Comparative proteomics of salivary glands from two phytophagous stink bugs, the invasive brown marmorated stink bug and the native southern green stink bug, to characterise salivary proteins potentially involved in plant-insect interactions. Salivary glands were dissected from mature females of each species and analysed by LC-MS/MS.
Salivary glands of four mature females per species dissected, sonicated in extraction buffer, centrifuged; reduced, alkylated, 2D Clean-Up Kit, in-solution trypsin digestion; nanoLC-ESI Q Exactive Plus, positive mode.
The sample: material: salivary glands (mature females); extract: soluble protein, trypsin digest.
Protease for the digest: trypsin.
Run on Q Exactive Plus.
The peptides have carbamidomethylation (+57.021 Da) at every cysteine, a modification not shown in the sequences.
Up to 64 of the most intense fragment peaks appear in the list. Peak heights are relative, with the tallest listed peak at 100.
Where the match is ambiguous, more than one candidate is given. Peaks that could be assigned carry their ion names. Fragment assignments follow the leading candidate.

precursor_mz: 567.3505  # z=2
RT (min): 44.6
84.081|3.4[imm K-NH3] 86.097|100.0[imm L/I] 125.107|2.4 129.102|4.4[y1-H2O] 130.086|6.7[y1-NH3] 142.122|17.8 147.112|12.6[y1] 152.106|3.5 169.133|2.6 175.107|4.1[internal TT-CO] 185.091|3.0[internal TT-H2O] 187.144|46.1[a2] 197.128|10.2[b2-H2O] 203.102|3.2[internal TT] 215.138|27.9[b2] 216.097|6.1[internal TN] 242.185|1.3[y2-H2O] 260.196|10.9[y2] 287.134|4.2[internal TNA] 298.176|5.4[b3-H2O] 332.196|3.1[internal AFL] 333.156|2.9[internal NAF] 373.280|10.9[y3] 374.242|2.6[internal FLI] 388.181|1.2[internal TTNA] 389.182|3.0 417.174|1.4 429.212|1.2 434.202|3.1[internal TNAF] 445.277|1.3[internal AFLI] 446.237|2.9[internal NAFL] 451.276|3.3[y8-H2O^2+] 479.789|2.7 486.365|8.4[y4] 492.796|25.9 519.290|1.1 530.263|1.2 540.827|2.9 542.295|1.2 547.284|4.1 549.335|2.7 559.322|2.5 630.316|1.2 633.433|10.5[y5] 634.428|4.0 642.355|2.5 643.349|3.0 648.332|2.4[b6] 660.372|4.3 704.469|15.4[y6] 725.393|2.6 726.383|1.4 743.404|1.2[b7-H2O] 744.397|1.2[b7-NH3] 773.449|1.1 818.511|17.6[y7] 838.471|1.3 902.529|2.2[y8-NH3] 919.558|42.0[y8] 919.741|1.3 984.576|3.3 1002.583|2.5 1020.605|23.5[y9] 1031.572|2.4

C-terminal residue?
Lysine, i.e. K.

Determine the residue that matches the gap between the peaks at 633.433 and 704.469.
The distance between the peaks is 71.036, which fits the residue mass of alanine (A), 71.037.

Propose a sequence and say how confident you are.
ITTNAFLILK [firm]

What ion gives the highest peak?
The peak at m/z 86.097 comes from imm L/I, that is, the immonium ion of leucine or isoleucine.